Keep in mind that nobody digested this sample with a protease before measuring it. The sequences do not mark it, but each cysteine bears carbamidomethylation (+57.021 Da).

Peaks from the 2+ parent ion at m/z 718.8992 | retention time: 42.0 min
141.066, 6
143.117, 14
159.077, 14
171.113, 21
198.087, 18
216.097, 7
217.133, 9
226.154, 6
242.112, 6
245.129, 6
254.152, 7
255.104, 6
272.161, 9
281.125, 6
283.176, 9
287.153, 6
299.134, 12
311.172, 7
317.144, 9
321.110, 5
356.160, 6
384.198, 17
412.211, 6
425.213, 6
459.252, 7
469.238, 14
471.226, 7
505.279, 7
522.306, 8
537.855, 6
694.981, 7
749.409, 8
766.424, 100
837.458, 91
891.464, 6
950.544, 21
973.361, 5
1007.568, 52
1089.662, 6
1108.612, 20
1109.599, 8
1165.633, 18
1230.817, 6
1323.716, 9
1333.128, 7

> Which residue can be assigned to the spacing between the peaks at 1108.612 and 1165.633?
The step is 57.021; glycine (G) has residue mass 57.021 and matches it.

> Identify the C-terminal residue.
Leucine or isoleucine, symbol L/I.

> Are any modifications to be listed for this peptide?
No, nothing to report.

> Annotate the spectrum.
m/z 522.306: y4
m/z 766.424: y6
m/z 837.458: y7
m/z 950.544: y8
m/z 1007.568: y9
m/z 1108.612: y10
m/z 1165.633: y11
m/z 1323.716: y13
m/z 171.113: b2
m/z 272.161: b3
m/z 505.279: y4-17
m/z 254.152: b3-18
m/z 311.172: b4-18
m/z 469.238: b6-18
m/z 143.117: a2
m/z 141.066: internal GT-18
m/z 159.077: internal GT
m/z 198.087: internal GTG-18
m/z 216.097: internal GTG
m/z 217.133: internal PF-28
m/z 245.129: internal PF
m/z 317.144: internal GTGT

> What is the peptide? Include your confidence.
LGTGTGIAPFRSFL
Confidence in the match: secure, 99%

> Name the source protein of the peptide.
Ferredoxin--NADP reductase, chloroplastic (11418744, G7JW95, Medicago truncatula), residues 215 to 228 (shared; other genes: 2).